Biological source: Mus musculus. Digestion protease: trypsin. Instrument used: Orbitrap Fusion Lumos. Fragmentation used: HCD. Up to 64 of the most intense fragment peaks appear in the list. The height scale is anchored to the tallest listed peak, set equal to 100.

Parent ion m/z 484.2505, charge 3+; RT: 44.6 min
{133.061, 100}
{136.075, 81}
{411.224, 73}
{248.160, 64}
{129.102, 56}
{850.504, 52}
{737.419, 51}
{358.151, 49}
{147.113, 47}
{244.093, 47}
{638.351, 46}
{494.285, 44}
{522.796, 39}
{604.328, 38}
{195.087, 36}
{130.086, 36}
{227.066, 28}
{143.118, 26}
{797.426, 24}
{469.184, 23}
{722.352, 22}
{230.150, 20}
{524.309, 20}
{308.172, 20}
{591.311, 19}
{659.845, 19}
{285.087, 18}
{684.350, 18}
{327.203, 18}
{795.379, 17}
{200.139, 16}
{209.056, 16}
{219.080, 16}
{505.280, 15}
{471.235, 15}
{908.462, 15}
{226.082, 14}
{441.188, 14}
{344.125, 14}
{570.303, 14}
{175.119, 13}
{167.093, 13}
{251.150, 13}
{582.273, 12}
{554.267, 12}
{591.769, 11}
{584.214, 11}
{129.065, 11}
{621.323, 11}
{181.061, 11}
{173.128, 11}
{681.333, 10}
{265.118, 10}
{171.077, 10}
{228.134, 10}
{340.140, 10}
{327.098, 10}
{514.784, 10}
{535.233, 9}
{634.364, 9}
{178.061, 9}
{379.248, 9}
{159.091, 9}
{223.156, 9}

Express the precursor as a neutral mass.
1449.730 Da, which is the difference m/z − 1.00728 multiplied by 3.

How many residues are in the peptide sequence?
Length: 12 residues.

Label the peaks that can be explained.
y_1 +K	147.11
y_2 +T	248.16
y_3 +Y	411.22
y_4 +I	524.31
y_5 +N	638.35
y_6 +V	737.42
y_7 +L	850.50
y_8(2+) +H	494.29
y_9(2+) +G	522.80
y_10(2+) +Y	604.33
b_2 +DQ	244.09
y_1-H2O	129.10
y_1-NH3	130.09
y_2-H2O	230.15
y_5-NH3	621.32
y_11-NH3(2+)	659.85
b_2-H2O	226.08
b_2-NH3	227.07
b_5-NH3	584.21
b_7-H2O	795.38
int(GH-CO)	167.09
int(GH)	195.09
int(NI-CO)	200.14
int(HL-CO)	223.16
int(NI)	228.13
int(HL)	251.15
int(YT)	265.12
int(GHL)	308.17
int(LVN)	327.20
int(YGH)	358.15
int(YGHL)	471.24
Imm-Y	136.08

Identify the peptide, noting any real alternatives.
DQYGHLVNIYTK
Probability: 0.99